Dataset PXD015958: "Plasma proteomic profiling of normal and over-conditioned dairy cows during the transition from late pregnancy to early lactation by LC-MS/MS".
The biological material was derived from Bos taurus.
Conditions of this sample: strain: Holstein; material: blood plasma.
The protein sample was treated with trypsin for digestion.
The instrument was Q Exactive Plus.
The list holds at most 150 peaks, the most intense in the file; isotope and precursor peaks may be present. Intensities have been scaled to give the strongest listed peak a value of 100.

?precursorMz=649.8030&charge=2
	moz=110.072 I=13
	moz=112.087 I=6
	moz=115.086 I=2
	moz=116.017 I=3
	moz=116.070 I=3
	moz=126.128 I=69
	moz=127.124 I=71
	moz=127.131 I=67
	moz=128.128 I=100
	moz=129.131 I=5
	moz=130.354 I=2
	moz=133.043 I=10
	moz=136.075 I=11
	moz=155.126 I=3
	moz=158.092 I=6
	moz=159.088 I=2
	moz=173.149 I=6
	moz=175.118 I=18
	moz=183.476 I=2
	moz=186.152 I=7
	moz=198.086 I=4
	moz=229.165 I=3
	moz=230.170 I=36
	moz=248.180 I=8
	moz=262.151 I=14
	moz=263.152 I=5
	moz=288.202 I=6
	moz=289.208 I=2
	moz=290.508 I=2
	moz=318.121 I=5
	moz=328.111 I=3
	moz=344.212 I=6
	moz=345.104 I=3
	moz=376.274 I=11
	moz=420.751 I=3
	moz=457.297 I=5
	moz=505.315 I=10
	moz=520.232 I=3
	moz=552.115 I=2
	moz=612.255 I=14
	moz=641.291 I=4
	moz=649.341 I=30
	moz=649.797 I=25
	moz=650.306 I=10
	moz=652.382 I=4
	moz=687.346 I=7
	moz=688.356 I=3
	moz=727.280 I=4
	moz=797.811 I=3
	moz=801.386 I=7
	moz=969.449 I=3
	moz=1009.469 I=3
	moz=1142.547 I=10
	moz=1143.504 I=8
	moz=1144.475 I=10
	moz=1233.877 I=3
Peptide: [+229.1629]-NLDDNYC[+57.0215]R 99%
Modified residues: a TMT 6/10/11-plex tag on the N-terminus and carbamidomethylation on C7 | Chemical formula: C50[13C]4H84N15[15N]O19S | Theoretical neutral mass: 1297.5924 Da | Explained intensity: 70% | Cleavages seen: 6 of 7 | Protein match: Hepatocyte growth factor-like protein (MST1, A0A3Q1LSX3) | Position in protein: 248-255
Ion assignments:
112.087: imm R-NH3
126.128: reporter
127.124: reporter
127.131: reporter
128.128: reporter
129.131: reporter
133.043: imm C(cam)
136.075: imm Y
158.092: y1-NH3
175.118: y1
230.170: tag ion
318.121: y2-NH3
344.212: b1
345.104: DDN internal
457.297: b2
612.255: y4
641.291: parent-NH3++
649.797: parent++
687.346: b4
688.356: b4 isotope
727.280: y5
801.386: b5